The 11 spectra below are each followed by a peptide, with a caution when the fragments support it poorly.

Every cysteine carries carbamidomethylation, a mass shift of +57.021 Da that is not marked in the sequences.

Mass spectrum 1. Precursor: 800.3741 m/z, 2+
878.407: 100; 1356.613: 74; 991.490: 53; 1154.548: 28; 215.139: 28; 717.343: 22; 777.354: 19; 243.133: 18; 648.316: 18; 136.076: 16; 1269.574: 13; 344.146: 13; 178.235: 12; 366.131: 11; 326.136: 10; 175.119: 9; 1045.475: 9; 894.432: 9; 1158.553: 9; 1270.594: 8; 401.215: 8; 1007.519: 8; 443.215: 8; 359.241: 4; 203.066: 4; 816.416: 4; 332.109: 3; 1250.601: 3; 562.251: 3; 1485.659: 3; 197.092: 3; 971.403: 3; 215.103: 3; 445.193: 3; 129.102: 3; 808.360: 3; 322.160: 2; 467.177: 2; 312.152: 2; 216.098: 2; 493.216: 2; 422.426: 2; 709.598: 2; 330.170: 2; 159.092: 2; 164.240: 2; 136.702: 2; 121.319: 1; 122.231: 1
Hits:
  LESDYITECEALR via the M+1 peak (confidence 99%)
Cleavages seen: 10 of 12; Observed mass: 1598.734 Da (M+1 peak)
Peak assignments:
ion	m/z
immonium Y	136.08
y1	175.12
internal SD	203.07
a2	215.14
b2	243.13
b3-H2O	312.15
b3	330.17
internal ESD	332.11
y3	359.24
internal SDY	366.13
b4	445.19
y5	648.32
y6	777.35
y7	878.41
y8	991.49
y9	1154.55
y10	1269.57
y11	1356.61
y12	1485.66

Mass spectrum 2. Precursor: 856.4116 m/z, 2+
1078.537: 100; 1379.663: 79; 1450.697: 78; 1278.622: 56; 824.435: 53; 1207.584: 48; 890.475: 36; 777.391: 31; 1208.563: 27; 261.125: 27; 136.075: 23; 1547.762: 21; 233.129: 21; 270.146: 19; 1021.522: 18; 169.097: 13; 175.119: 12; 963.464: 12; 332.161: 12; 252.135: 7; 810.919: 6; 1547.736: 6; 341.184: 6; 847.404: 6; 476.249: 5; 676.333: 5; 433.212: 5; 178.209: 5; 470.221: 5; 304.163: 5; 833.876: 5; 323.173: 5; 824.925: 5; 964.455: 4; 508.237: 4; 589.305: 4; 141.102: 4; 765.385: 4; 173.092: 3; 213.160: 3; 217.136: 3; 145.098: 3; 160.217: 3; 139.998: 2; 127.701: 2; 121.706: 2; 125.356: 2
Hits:
  YPATAEGMITSWVER via the M+1 peak (confidence 99%)
Cleavages seen: 13 of 14; Observed mass: 1710.809 Da (M+1 peak)
Peak assignments:
ion	m/z
immonium Y	136.08
internal PA-CO	141.10
internal AT-CO	145.10
internal PA	169.10
internal AT	173.09
y1	175.12
a2	233.13
internal PAT-H2O	252.14
b2	261.13
internal PAT	270.15
y2	304.16
b3	332.16
internal PATA	341.18
b4	433.21
y4	589.31
y5	676.33
y14-H2O 2+	765.39
y6	777.39
precursor-NH3 2+	847.40
y7	890.48
y8	1021.52
y9	1078.54
y10	1207.58
y11	1278.62
y12	1379.66
y13	1450.70
y14	1547.76

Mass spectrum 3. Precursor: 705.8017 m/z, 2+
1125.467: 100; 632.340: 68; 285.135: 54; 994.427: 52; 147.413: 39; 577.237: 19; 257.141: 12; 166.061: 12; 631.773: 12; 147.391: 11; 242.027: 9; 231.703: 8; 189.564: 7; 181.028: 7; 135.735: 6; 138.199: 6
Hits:
  FHMSCDPSSSVR via the M+1 peak (confidence 90%)
Cleavages seen: 4 of 11; Observed mass: 1409.589 Da (M+1 peak)
Peak assignments:
ion	m/z
a2	257.14
b2	285.14
y11 2+	631.77
y6	632.34
y9	994.43
y10	1125.47

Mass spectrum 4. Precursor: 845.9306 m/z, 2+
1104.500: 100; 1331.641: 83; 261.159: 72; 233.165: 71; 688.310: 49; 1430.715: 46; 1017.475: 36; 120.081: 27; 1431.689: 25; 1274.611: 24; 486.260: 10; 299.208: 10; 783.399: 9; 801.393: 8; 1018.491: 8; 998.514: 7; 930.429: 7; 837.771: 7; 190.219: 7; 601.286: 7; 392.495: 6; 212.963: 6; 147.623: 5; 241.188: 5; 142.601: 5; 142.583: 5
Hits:
  IFVGGLSSEISDD[-18.0106]EIK (confidence 50%)
  IFVGGLSSEISDDE[-18.0106]IK (confidence 25%)
  IFVGGLSSEISD[-18.0106]DEIK (confidence 10%)
  other (confidence 15%)
Observed mass: 1689.847 Da
Peak assignments for the leading candidate:
ion	m/z
immonium F	120.08
a2	233.17
b2	261.16
y4	486.26
y5	601.29
y6	688.31
y7-H2O	783.40
y7	801.39
y8	930.43
y9	1017.48
y10	1104.50
y12	1274.61
y13	1331.64
y14	1430.72
b14	1431.69

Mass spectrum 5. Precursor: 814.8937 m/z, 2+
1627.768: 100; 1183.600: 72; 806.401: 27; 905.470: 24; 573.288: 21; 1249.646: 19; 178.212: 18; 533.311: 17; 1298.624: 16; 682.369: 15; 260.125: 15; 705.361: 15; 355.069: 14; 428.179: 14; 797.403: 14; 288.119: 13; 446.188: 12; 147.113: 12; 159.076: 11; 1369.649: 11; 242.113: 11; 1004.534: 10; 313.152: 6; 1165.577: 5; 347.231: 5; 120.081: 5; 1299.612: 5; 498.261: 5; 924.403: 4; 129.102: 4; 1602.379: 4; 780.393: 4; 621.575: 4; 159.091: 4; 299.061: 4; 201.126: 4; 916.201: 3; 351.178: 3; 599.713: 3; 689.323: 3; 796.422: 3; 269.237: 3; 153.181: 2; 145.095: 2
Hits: no confident match
Observed mass: 1627.773 Da

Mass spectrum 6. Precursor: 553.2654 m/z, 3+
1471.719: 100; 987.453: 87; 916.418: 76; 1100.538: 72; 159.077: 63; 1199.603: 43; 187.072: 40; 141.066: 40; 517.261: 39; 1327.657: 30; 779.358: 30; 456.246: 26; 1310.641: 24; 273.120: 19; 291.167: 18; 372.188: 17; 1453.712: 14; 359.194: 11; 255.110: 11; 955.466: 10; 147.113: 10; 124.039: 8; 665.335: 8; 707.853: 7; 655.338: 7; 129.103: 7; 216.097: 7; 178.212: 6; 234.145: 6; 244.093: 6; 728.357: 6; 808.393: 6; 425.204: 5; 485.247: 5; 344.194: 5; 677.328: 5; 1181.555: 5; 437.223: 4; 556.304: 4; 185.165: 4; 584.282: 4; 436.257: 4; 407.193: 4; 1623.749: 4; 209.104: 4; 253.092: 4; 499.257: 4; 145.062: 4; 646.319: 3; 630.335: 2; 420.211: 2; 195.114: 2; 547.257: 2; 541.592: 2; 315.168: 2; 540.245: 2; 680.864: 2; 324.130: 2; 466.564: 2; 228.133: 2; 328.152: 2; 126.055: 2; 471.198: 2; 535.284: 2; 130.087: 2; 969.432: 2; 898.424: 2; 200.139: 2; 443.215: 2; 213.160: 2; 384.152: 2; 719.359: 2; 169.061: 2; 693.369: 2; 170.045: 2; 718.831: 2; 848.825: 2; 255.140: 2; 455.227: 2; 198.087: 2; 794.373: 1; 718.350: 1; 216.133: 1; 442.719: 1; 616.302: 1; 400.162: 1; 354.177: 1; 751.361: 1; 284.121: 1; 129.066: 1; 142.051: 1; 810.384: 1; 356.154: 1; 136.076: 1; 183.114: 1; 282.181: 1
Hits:
  GEGSQVIAHDFPEGSK (confidence 99%)
Cleavages seen: 13 of 15; Observed mass: 1656.774 Da
Peak assignments:
ion	m/z
y1-H2O	129.10
y1-NH3	130.09
internal GS	145.06
y1	147.11
a2	159.08
b2-H2O	169.06
internal VI-CO	185.17
b2	187.07
internal QV-CO	200.14
internal AH	209.10
internal VI	213.16
a3	216.10
y2-H2O	216.13
internal QV	228.13
y2	234.15
b3	244.09
internal HD	253.09
internal GSQ-H2O	255.11
internal GSQ	273.12
y3	291.17
internal SQV	315.17
internal AHD	324.13
internal GSQV	372.19
internal HDF	400.16
y4	420.21
internal AHDF	471.20
y5	517.26
b6-H2O	540.25
precursor-H2O 3+	547.26
y6-H2O	646.32
y13 2+	707.85
y7	779.36
y8	916.42
y9	987.45
y10	1100.54
y11	1199.60
y12-NH3	1310.64
y12	1327.66
y14-H2O	1453.71
y14	1471.72

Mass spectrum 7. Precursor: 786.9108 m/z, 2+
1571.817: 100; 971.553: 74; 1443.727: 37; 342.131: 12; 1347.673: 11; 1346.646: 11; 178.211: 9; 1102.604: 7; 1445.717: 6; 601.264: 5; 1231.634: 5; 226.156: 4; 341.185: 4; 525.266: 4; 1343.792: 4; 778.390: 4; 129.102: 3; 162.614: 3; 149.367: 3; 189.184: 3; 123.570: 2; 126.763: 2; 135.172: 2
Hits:
  KPDEMPVTELGSIR via the M+1 peak (confidence 90%)
Cleavages seen: 5 of 13; Observed mass: 1571.807 Da (M+1 peak)
Peak assignments:
ion	m/z
b2	226.16
b3	341.19
internal PDE	342.13
b5	601.26
y9	971.55
y10	1102.60
y11	1231.63
y12	1346.65
y13	1443.73
precursor	1571.82

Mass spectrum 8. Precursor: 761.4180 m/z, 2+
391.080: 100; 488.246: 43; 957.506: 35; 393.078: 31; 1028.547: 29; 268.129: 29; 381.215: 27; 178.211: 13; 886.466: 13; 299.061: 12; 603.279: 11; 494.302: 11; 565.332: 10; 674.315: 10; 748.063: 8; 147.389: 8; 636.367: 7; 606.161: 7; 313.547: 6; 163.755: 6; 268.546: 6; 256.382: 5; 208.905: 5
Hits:
  [+27.9949]-AAPLLAALVADPESR (confidence 90%)
Cleavages seen: 8 of 14; Observed mass: 1520.821 Da
Peak assignments:
ion	m/z
b3	268.13
b4	381.22
y4	488.25
b5	494.30
b6	565.33
y5	603.28
b7	636.37
y6	674.32
y8	886.47
y9	957.51
y10	1028.55

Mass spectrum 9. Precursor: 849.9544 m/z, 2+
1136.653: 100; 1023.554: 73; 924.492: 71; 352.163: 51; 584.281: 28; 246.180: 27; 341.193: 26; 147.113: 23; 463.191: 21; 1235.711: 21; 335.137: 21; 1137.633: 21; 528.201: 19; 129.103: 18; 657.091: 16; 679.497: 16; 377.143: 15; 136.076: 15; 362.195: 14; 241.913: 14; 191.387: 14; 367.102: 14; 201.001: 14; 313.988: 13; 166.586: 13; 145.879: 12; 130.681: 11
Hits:
  YGNQVLVNLIDQHGK via the M+1 peak (confidence 99%)
Cleavages seen: 8 of 14; Observed mass: 1697.894 Da (M+1 peak)
Peak assignments:
ion	m/z
y1-H2O	129.10
immonium Y	136.08
y1	147.11
b3	335.14
y3	341.19
b4	463.19
y5	584.28
y8	924.49
y9	1023.55
y10	1136.65
y11	1235.71

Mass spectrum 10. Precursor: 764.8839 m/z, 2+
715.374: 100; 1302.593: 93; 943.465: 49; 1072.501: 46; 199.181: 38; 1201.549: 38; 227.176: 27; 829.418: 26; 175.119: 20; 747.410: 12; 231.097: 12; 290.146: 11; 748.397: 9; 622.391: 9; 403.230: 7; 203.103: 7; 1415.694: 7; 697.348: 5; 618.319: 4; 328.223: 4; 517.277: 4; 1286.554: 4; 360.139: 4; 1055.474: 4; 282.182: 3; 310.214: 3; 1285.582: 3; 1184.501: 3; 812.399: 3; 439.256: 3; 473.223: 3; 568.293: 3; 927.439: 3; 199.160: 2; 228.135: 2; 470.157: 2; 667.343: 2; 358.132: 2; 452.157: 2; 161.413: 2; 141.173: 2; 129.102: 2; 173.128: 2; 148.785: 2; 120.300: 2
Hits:
  LLTEENNPTNLDR (confidence 99%)
Cleavages seen: 11 of 12; Observed mass: 1527.753 Da
Peak assignments:
ion	m/z
y1	175.12
a2	199.18
internal TE-CO	203.10
b2	227.18
internal NL	228.14
internal TE	231.10
y2	290.15
b3-H2O	310.21
b3	328.22
internal TEE	360.14
y3	403.23
b4-H2O	439.26
internal LTEE	473.22
y4	517.28
b5-H2O	568.29
y5	618.32
y6	715.37
y7	829.42
y8	943.47
y9-NH3	1055.47
y9	1072.50
y10	1201.55
y11	1302.59

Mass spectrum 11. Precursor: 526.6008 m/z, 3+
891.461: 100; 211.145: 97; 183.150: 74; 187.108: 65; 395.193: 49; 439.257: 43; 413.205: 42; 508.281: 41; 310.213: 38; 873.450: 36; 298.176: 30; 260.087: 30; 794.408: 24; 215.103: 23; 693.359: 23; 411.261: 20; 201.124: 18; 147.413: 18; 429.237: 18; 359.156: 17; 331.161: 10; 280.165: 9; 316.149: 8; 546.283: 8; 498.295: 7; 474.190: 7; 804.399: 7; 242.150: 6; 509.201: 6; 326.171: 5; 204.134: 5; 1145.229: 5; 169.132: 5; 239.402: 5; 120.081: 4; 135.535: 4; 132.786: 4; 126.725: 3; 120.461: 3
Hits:
  DVSGDVLPTFEELR via the M+1 peak (confidence 99%)
Cleavages seen: 7 of 13; Observed mass: 1576.781 Da (M+1 peak)
Peak assignments:
ion	m/z
immonium F	120.08
a2	187.11
b2	215.10
internal SGD	260.09
internal VLP	310.21
a4	331.16
b4	359.16
internal VLPT	411.26
b5	474.19
y4	546.28
y5	693.36
y6	794.41
y7-H2O	873.45
y7	891.46

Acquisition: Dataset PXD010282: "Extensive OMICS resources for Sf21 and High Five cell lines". The study's record names Spodoptera frugiperda and Trichoplusia ni. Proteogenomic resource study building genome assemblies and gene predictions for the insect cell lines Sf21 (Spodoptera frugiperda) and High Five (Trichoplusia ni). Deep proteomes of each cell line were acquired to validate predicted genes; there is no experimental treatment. Digest: trypsin. Multiply charged fragments may be listed at their singly charged m/z, since the data were charge-deconvoluted.